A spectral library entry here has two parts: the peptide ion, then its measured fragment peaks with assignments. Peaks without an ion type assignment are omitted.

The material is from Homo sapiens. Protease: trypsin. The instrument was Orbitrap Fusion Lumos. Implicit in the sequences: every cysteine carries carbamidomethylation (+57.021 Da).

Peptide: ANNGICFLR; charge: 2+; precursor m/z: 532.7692
```text
120.08 <0.152> (immonium F)
158.09 <0.038> (a2+)
169.06 <0.146> (b2-NH3+)
175.12 <0.313> (y1+)
186.09 <0.271> (b2+)
229.10 <0.049> (int. NN)
283.11 <0.060> (b3-NH3+)
285.16 <0.036> (int. NGI)
288.21 <0.120> (y2+)
300.13 <0.044> (b3+)
340.13 <0.124> (b4-NH3+)
357.16 <0.066> (b4+)
435.28 <0.189> (y3+)
524.26 <0.038> (p-NH3++)
595.31 <1.000> (y4+)
708.39 <0.156> (y5+)
765.42 <0.465> (y6+)
862.43 <0.112> (y7-NH3+)
879.46 <0.513> (y7+)
976.48 <0.043> (y8-NH3+)
```
Probability correct: 99%